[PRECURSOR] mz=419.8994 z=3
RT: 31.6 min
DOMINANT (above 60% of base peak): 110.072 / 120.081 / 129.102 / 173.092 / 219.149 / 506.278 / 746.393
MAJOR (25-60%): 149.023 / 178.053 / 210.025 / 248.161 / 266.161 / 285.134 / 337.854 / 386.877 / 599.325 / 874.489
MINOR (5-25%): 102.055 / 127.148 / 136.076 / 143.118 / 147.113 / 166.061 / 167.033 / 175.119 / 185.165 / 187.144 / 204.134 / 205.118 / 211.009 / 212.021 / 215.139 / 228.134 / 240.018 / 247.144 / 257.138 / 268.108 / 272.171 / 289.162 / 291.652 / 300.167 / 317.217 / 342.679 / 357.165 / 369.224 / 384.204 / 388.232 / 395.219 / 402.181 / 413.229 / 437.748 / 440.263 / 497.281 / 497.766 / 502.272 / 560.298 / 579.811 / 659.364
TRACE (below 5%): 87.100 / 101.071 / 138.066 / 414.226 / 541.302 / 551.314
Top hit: VFHKFPNVNR
Estimated confidence: high
Formula: C59H88N18O13 | Monoisotopic mass: 1256.6778 Da | Precursor mass error: -1.2 ppm | Share of listed intensity explained: 60% | Cleavages seen: 9 of 9 | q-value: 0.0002
Labelled peaks: 120.081 [immonium F] | 506.278 [y8^2] | 110.072 [immonium H] | 746.393 [y6] | 219.149 [a2] | 599.325 [y5] | 337.854 [y8^3] | 386.877 [y9^3] | 874.489 [y7] | 285.134 [internal-FH] | 266.161 [internal-HK] | 175.119 [y1] | 437.748 [y7^2] | 579.811 [y9^2] | 388.232 [y3] | 289.162 [y2] | 247.144 [b2] | 413.229 [internal-FHK] | 300.167 [y5^2] | 502.272 [y4] | 560.298 [internal-FHKF] | 497.766 [y8-17^2] | 384.204 [b3] | 257.138 [internal-FH-28] | 659.364 [b5] | 291.652 [y5-17^2] | 414.226 [prec-17^3]

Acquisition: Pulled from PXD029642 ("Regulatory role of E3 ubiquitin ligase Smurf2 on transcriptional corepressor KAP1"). The sample material stems from Homo sapiens. Conditions of this sample: strain: HEK293T; material: cells; genotype: FLAG-KAP1 overexpression. The digestion used trypsin. Tandem mass spectra were obtained on Q Exactive by means of HCD fragmentation.